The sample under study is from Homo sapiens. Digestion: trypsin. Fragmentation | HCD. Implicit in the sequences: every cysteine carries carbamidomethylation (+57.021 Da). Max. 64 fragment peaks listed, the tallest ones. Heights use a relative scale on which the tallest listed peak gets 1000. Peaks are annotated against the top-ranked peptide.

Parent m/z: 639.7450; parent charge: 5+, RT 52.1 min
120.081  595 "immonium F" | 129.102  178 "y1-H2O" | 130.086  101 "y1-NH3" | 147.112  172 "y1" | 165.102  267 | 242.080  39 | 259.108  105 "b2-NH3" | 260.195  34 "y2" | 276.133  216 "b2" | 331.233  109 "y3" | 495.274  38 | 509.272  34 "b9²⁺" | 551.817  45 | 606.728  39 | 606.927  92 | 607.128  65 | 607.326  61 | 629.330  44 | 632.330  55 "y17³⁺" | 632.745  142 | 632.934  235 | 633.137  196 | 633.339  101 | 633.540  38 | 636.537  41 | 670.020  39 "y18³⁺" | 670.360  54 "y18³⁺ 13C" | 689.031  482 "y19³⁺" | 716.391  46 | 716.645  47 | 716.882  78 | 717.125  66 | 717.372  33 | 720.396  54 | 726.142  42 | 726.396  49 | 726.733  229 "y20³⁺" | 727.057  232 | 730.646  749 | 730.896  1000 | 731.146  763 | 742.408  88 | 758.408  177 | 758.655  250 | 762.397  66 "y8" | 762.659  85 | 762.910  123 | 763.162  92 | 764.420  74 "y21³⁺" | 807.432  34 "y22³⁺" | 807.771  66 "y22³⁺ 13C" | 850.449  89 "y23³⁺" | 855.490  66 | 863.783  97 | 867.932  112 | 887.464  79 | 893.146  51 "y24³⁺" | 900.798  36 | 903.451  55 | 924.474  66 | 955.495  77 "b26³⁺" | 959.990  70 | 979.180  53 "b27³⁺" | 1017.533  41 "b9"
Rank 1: FQGGKKEELIGIAYNRLIRMDASTGDAIK
Confidence in the match: 90%
Calculated mass: 3193.6918 Da | Explained intensity: 33% | Bonds covered: 13 of 28 | Source protein: Fermitin family homolog 2 (FERMT2, Q96AC1) | Position in protein: 577-605 | Protein's organism: Homo sapiens | Order not fixed by the main ion series: F1-Q2, G3-K5, A13-D21, A22-D26